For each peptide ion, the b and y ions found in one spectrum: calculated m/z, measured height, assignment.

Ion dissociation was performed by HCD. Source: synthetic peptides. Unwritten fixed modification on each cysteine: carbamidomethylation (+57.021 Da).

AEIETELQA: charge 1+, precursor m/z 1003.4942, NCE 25
picco 201.0870 int. 89 <b2>,
picco 218.1135 int. 96 <y2>,
picco 314.1711 int. 183 <b3>,
picco 331.1976 int. 106 <y3>,
picco 443.2137 int. 245 <b4>,
picco 460.2402 int. 52 <y4>,
picco 544.2613 int. 353 <b5>,
picco 561.2878 int. 109 <y5>,
picco 673.3039 int. 1000 <b6>,
picco 690.3304 int. 53 <y6>,
picco 786.3880 int. 727 <b7>,
picco 803.4146 int. 83 <y7>,
picco 914.4465 int. 319 <b8>

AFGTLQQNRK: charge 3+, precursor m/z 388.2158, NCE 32
picco 147.1128 int. 252 <y1>,
picco 219.1128 int. 122 <b2>,
picco 276.1343 int. 13 <b3>,
picco 303.2139 int. 62 <y2>,
picco 337.1906 int. 113 <y5 2+>,
picco 393.7327 int. 433 <y6 2+>,
picco 444.2565 int. 196 <y7 2+>,
picco 472.7672 int. 676 <y8 2+>,
picco 545.3154 int. 750 <y4>,
picco 546.3015 int. 232 <y9 2+>,
picco 673.3740 int. 1000 <y5>,
picco 786.4581 int. 420 <y6>,
picco 887.5057 int. 48 <y7>,
picco 944.5272 int. 64 <y8>

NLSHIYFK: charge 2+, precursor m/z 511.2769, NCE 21
picco 147.1128 int. 126 <y1>,
picco 228.1343 int. 483 <b2>,
picco 294.1812 int. 100 <y2>,
picco 315.1663 int. 56 <b3>,
picco 354.1974 int. 15 <y5 2+>,
picco 397.7134 int. 220 <y6 2+>,
picco 452.2252 int. 53 <b4>,
picco 454.2554 int. 238 <y7 2+>,
picco 457.2445 int. 123 <y3>,
picco 565.3093 int. 100 <b5>,
picco 570.3286 int. 84 <y4>,
picco 707.3875 int. 188 <y5>,
picco 728.3726 int. 91 <b6>,
picco 794.4196 int. 1000 <y6>,
picco 875.4410 int. 111 <b7>,
picco 907.5036 int. 22 <y7>

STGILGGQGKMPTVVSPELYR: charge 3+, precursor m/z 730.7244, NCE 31
picco 175.1190 int. 107 <y1>,
picco 189.0870 int. 132 <b2>,
picco 246.1084 int. 365 <b3>,
picco 338.1823 int. 29 <y2>,
picco 339.1845 int. 203 <y5 2+>,
picco 359.1925 int. 404 <b4>,
picco 382.7005 int. 37 <y6 2+>,
picco 451.2664 int. 141 <y3>,
picco 472.2766 int. 99 <b5>,
picco 580.3090 int. 85 <y4>,
picco 580.8192 int. 38 <y10 2+>,
picco 677.3617 int. 708 <y5>,
picco 710.3868 int. 25 <y12 2+>,
picco 714.3781 int. 40 <b8>,
picco 738.8976 int. 31 <y13 2+>,
picco 764.3937 int. 879 <y6>,
picco 859.9484 int. 452 <y16 2+>,
picco 863.4622 int. 778 <y7>,
picco 899.4945 int. 109 <b10>,
picco 916.4904 int. 482 <y17 2+>,
picco 962.5306 int. 235 <y8>,
picco 1001.5432 int. 94 <y19 2+>,
picco 1030.5350 int. 137 <b11>,
picco 1063.5782 int. 136 <y9>,
picco 1160.6310 int. 1000 <y10>,
picco 1291.6715 int. 193 <y11>

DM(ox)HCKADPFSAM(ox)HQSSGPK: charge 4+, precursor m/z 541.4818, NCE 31
picco 147.1128 int. 154 <y1>,
picco 244.1656 int. 71 <y2>,
picco 263.0696 int. 30 <b2>,
picco 301.1870 int. 106 <y3>,
picco 380.1493 int. 121 <b6 2+>,
picco 388.2191 int. 66 <y4>,
picco 430.5363 int. 344 <y12 3+>,
picco 437.6628 int. 814 <b7 2+>,
picco 444.2056 int. 61 <y8 2+>,
picco 475.2511 int. 124 <y5>,
picco 523.2402 int. 357 <y10 2+>,
picco 559.7233 int. 72 <b9 2+>,
picco 588.5995 int. 92 <y16 3+>,
picco 596.7744 int. 135 <y11 2+>,
picco 603.3097 int. 258 <y6>,
picco 634.2858 int. 228 <y17 3+>,
picco 638.7579 int. 97 <b11 2+>,
picco 645.3008 int. 1000 <y12 2+>,
picco 702.8143 int. 147 <y13 2+>,
picco 738.3328 int. 74 <y14 2+>,
picco 740.3686 int. 221 <y7>,
picco 759.2913 int. 56 <b6>,
picco 874.3182 int. 108 <b7>,
picco 1045.4731 int. 63 <y10>

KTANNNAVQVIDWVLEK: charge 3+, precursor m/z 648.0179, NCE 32
picco 147.1128 int. 164 <y1>,
picco 276.1554 int. 172 <y2>,
picco 301.1870 int. 22 <b3>,
picco 322.1616 int. 388 <b6 2+>,
picco 357.6801 int. 435 <b7 2+>,
picco 389.2395 int. 427 <y3>,
picco 407.2143 int. 87 <b8 2+>,
picco 471.2436 int. 100 <b9 2+>,
picco 488.3079 int. 172 <y4>,
picco 520.7778 int. 81 <b10 2+>,
picco 529.2729 int. 91 <b5>,
picco 614.8505 int. 16 <y10 2+>,
picco 634.8333 int. 26 <b12 2+>,
picco 643.3158 int. 437 <b6>,
picco 674.3872 int. 326 <y5>,
picco 714.3529 int. 1000 <b7>,
picco 727.8730 int. 20 <b13 2+>,
picco 789.4141 int. 616 <y6>,
picco 813.4213 int. 513 <b8>,
picco 902.4982 int. 591 <y7>,
picco 941.4799 int. 384 <b9>,
picco 1001.5666 int. 428 <y8>,
picco 1040.5483 int. 158 <b10>,
picco 1129.6252 int. 243 <y9>,
picco 1228.6936 int. 59 <y10>,
picco 1268.6593 int. 20 <b12>

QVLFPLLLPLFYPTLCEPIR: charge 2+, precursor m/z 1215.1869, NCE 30
picco 175.1190 int. 22 <y1>,
picco 228.1343 int. 304 <b2>,
picco 341.2183 int. 429 <b3>,
picco 385.2558 int. 90 <y3>,
picco 488.2867 int. 127 <b4>,
picco 514.2984 int. 11 <y4>,
picco 674.3290 int. 34 <y5>,
picco 698.4236 int. 39 <b6>,
picco 753.3947 int. 13 <y12 2+>,
picco 787.4131 int. 10 <y6>,
picco 811.5076 int. 76 <b7>,
picco 888.4608 int. 8 <y7>,
picco 924.5917 int. 40 <b8>,
picco 971.5472 int. 9 <y16 2+>,
picco 985.5135 int. 219 <y8>,
picco 1148.5769 int. 102 <y9>,
picco 1295.6453 int. 79 <y10>,
picco 1408.7294 int. 27 <y11>,
picco 1505.7821 int. 1000 <y12>,
picco 1618.8662 int. 172 <y13>,
picco 1731.9502 int. 41 <y14>,
picco 1942.0870 int. 104 <y16>

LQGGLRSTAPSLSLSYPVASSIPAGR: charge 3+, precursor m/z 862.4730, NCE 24
picco 175.1190 int. 7 <y1>,
picco 232.1404 int. 12 <y2>,
picco 242.1499 int. 47 <b2>,
picco 299.1714 int. 5 <b3>,
picco 303.1775 int. 11 <y3>,
picco 356.1928 int. 5 <b4>,
picco 400.2303 int. 280 <y4>,
picco 442.7511 int. 9 <b9 2+>,
picco 469.2769 int. 12 <b5>,
picco 477.7720 int. 425 <y10 2+>,
picco 491.2774 int. 10 <b10 2+>,
picco 513.3143 int. 47 <y5>,
picco 534.7935 int. 38 <b11 2+>,
picco 559.3036 int. 124 <y11 2+>,
picco 591.3355 int. 72 <b12 2+>,
picco 600.3464 int. 73 <y6>,
picco 602.8196 int. 6 <y12 2+>,
picco 625.3780 int. 14 <b6>,
picco 634.8515 int. 125 <b13 2+>,
picco 659.3617 int. 8 <y13 2+>,
picco 687.3784 int. 168 <y7>,
picco 691.3936 int. 31 <b14 2+>,
picco 702.8777 int. 4 <y14 2+>,
picco 712.4100 int. 18 <b7>,
picco 734.9095 int. 111 <b15 2+>,
picco 758.4155 int. 184 <y8>,
picco 759.4197 int. 60 <y15 2+>,
picco 802.9358 int. 10 <y16 2+>,
picco 813.4577 int. 16 <b8>,
picco 816.4412 int. 39 <b16 2+>,
picco 851.4622 int. 18 <y17 2+>,
picco 857.4839 int. 81 <y9>,
picco 864.9676 int. 15 <b17 2+>,
picco 884.4948 int. 157 <b9>,
picco 914.5018 int. 19 <b18 2+>,
picco 937.5045 int. 10 <y19 2+>,
picco 950.0204 int. 16 <b19 2+>,
picco 954.5367 int. 1000 <y10>,
picco 993.5364 int. 7 <b20 2+>,
picco 1068.5796 int. 18 <b11>,
picco 1117.6000 int. 106 <y11>,
picco 1172.6346 int. 11 <y24 2+>,
picco 1181.6637 int. 45 <b12>,
picco 1204.6321 int. 133 <y12>,
picco 1268.6957 int. 23 <b13>,
picco 1317.7162 int. 16 <y13>,
picco 1381.7798 int. 26 <b14>,
picco 1404.7482 int. 13 <y14>,
picco 1468.8118 int. 48 <b15>,
picco 1631.8751 int. 113 <b16>

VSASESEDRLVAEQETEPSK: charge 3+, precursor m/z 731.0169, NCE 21
picco 147.1128 int. 33 <y1>,
picco 187.1077 int. 577 <b2>,
picco 234.1448 int. 19 <y2>,
picco 258.1448 int. 66 <b3>,
picco 331.1976 int. 346 <y3>,
picco 345.1768 int. 113 <b4>,
picco 409.6982 int. 60 <y7 2+>,
picco 460.2402 int. 101 <y4>,
picco 474.2195 int. 167 <b5>,
picco 481.2147 int. 90 <b9 2+>,
picco 509.7380 int. 96 <y9 2+>,
picco 537.7567 int. 316 <b10 2+>,
picco 559.2722 int. 45 <y10 2+>,
picco 561.2878 int. 141 <y5>,
picco 587.2910 int. 308 <b11 2+>,
picco 615.8143 int. 17 <y11 2+>,
picco 622.8095 int. 114 <b12 2+>,
picco 690.3304 int. 179 <y6>,
picco 693.8648 int. 47 <y12 2+>,
picco 751.3601 int. 180 <b14 2+>,
picco 751.3783 int. 180 <y13 2+>,
picco 815.8814 int. 188 <b15 2+>,
picco 815.8996 int. 188 <y14 2+>,
picco 818.3890 int. 174 <y7>,
picco 859.4156 int. 487 <y15 2+>,
picco 866.4052 int. 37 <b16 2+>,
picco 923.9369 int. 316 <y16 2+>,
picco 930.9265 int. 76 <b17 2+>,
picco 947.4316 int. 132 <y8>,
picco 961.4221 int. 25 <b9>,
picco 967.4529 int. 576 <y17 2+>,
picco 1002.9714 int. 1000 <y18 2+>,
picco 1018.4688 int. 401 <y9>,
picco 1046.4874 int. 659 <y19 2+>,
picco 1074.5062 int. 110 <b10>,
picco 1117.5371 int. 40 <y10>,
picco 1173.5746 int. 78 <b11>,
picco 1244.6117 int. 40 <b12>,
picco 1373.6543 int. 29 <b13>

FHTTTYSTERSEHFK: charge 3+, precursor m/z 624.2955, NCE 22
picco 147.1128 int. 38 <y1>,
picco 285.1346 int. 440 <b2>,
picco 294.1812 int. 34 <y2>,
picco 386.1823 int. 42 <b3>,
picco 431.2401 int. 17 <y3>,
picco 692.8282 int. 33 <y11 2+>,
picco 743.3521 int. 156 <y12 2+>,
picco 789.3526 int. 61 <b13 2+>,
picco 793.8759 int. 1000 <y13 2+>,
picco 862.8868 int. 26 <b14 2+>,
picco 1068.4633 int. 18 <b9>

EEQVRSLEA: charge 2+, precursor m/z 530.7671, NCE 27
picco 219.0975 int. 394 <y2>,
picco 259.0925 int. 376 <b2>,
picco 332.1816 int. 33 <y3>,
picco 365.1799 int. 41 <b6 2+>,
picco 387.1510 int. 209 <b3>,
picco 401.7245 int. 115 <y7 2+>,
picco 419.2137 int. 38 <y4>,
picco 421.7220 int. 97 <b7 2+>,
picco 466.2458 int. 23 <y8 2+>,
picco 575.3148 int. 1000 <y5>,
picco 642.3206 int. 147 <b5>,
picco 674.3832 int. 705 <y6>,
picco 729.3526 int. 134 <b6>,
picco 802.4418 int. 943 <y7>,
picco 842.4366 int. 686 <b7>,
picco 931.4843 int. 49 <y8>,
picco 971.4792 int. 164 <b8>

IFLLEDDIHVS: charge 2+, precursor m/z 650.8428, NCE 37
picco 205.1183 int. 29 <y2>,
picco 261.1598 int. 1000 <b2>,
picco 342.1772 int. 541 <y3>,
picco 374.2438 int. 136 <b3>,
picco 455.2613 int. 85 <y4>,
picco 487.3279 int. 3 <b4>,
picco 570.2882 int. 46 <y5>,
picco 594.3008 int. 11 <y10 2+>,
picco 685.3151 int. 62 <y6>,
picco 814.3577 int. 99 <y7>,
picco 846.4244 int. 10 <b7>,
picco 927.4418 int. 99 <y8>,
picco 1040.5259 int. 51 <y9>,
picco 1187.5942 int. 11 <y10>

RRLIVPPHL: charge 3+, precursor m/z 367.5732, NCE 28
picco 132.1019 int. 38 <y1>,
picco 157.1084 int. 14 <b2 2+>,
picco 213.6504 int. 12 <b3 2+>,
picco 232.1368 int. 6 <y4 2+>,
picco 269.1608 int. 65 <y2>,
picco 270.1924 int. 43 <b4 2+>,
picco 313.2095 int. 4 <b2>,
picco 319.7267 int. 1000 <b5 2+>,
picco 366.2136 int. 20 <y3>,
picco 368.2531 int. 498 <b6 2+>,
picco 416.7794 int. 663 <b7 2+>,
picco 426.2935 int. 13 <b3>,
picco 463.2664 int. 58 <y4>,
picco 485.3089 int. 115 <b8 2+>,
picco 539.3776 int. 6 <b4>,
picco 562.3348 int. 6 <y5>,
picco 638.4460 int. 28 <b5>,
picco 735.4988 int. 4 <b6>,
picco 832.5516 int. 8 <b7>

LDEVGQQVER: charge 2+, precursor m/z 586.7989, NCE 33
picco 175.1190 int. 178 <y1>,
picco 229.1183 int. 653 <b2>,
picco 304.1616 int. 118 <y2>,
picco 358.1609 int. 530 <b3>,
picco 358.6879 int. 13 <y6 2+>,
picco 403.2299 int. 116 <y3>,
picco 408.2221 int. 36 <y7 2+>,
picco 457.2293 int. 46 <b4>,
picco 472.7434 int. 8 <y8 2+>,
picco 514.2507 int. 25 <b5>,
picco 530.2569 int. 8 <y9 2+>,
picco 531.2885 int. 170 <y4>,
picco 642.3093 int. 35 <b6>,
picco 659.3471 int. 115 <y5>,
picco 716.3686 int. 1000 <y6>,
picco 770.3679 int. 12 <b7>,
picco 815.4370 int. 301 <y7>,
picco 944.4796 int. 194 <y8>,
picco 1059.5065 int. 145 <y9>